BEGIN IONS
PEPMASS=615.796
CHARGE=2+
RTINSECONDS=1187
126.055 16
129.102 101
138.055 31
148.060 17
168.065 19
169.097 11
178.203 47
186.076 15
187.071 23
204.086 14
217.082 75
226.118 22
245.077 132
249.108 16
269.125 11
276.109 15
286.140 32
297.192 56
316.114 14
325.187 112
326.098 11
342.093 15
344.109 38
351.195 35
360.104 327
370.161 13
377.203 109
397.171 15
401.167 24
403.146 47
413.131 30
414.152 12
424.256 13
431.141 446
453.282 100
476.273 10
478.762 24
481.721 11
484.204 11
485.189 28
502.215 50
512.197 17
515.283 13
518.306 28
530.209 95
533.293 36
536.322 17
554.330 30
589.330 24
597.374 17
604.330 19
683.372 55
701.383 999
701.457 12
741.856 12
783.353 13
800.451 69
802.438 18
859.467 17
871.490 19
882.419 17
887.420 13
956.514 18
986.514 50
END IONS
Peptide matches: {"DEDAVPAGVKTE": "99%"}
PTMs: none
Share of listed intensity explained: 81%
Backbone bonds with an ion: 10 of 11
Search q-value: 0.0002
Protein: Plastocyanin, chloroplastic (PETE, Q9SXW9)
Protein positions: 113-124
Taxon: Physcomitrium patens
Measured neutral mass: 1229.577 Da
Identified fragments: 148.060 (y1); 249.108 (y2); 377.203 (y3); 476.273 (y4); 533.293 (y5); 604.330 (y6); 701.383 (y7); 351.195 (y7²⁺); 800.451 (y8); 871.490 (y9); 986.514 (y10); 245.077 (b2); 360.104 (b3); 431.141 (b4); 530.209 (b5); 515.283 (y5-H2O); 683.372 (y7-H2O); 342.093 (b3-H2O); 413.131 (b4-H2O); 512.197 (b5-H2O); 217.082 (a2); 403.146 (a4); 502.215 (a5); 169.097 (int(PA)); 187.071 (int(DA)); 226.118 (int(PAG)); 286.140 (int(DAV)); 316.114 (int(EDA)); 325.187 (int(VPAG)); 453.282 (int(PAGVK)); 554.330 (int(PAGVKT))

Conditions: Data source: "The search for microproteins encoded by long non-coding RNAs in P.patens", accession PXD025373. This one is from Physcomitrium patens. Enzyme: none (no digestion step). The spectra come from Q Exactive HF, and fragmentation was by HCD.